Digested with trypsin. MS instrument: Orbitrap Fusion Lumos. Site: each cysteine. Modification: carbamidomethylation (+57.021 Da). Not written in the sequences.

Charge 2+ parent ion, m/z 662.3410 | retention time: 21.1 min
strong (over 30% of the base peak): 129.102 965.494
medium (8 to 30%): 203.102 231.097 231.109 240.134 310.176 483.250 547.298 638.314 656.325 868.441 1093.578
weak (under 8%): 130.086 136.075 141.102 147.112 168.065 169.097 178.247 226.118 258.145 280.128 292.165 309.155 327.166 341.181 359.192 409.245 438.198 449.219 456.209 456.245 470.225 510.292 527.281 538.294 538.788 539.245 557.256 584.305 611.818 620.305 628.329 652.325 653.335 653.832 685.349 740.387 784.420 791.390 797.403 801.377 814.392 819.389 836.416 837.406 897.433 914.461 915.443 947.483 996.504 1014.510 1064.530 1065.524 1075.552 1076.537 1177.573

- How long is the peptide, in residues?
  Residues: 12.

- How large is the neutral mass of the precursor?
  That works out to 1322.667 Da: (m/z − 1.00728) × 2.

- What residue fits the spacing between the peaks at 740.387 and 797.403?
  A residue mass of 57.021, that of glycine (G), matches the observed gap of 57.016.

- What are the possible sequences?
  TEKPAGTETVYK
Certainty: secure
Other possibilities: none

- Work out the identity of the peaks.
  129.102 y_1-H2O
130.086 y_1-NH3
136.075 imm(Y)
141.102 internal PA-CO
147.112 y_1
169.097 internal PA
203.102 a_2
226.118 internal PAG
231.097 b_2
240.134 internal EK-H2O
258.145 internal EK
292.165 y_2-H2O
310.176 y_2
327.166 internal PAGT
341.181 b_3-H2O
359.192 b_3
409.245 y_3
449.219 b_9-H2O^2+
456.209 internal PAGTE
456.245 b_4
483.250 y_9^2+
510.292 y_4
527.281 b_5
538.294 y_10-H2O^2+
538.788 y_10-NH3^2+
547.298 y_10^2+
557.256 internal PAGTET
584.305 b_6
611.818 y_11^2+
653.335 precursor-H2O^2+
653.832 precursor-NH3^2+
685.349 b_7
740.387 y_6
797.403 y_7
814.392 b_8
868.441 y_8
897.433 b_9-H2O
915.443 b_9
947.483 y_9-H2O
965.494 y_9
996.504 b_10-H2O
1014.510 b_10
1093.578 y_10
1177.573 b_11

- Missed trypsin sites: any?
  No.

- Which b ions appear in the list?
  b2, b3, b4, b5, b6, b7, b8, b9, b10 and b11.

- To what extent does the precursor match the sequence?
  Since the calculated m/z is 662.3432, the error works out to -3.3 ppm.

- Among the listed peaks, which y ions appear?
  y1, y2, y3, y4, y6, y7, y8, y9, y10 and y11.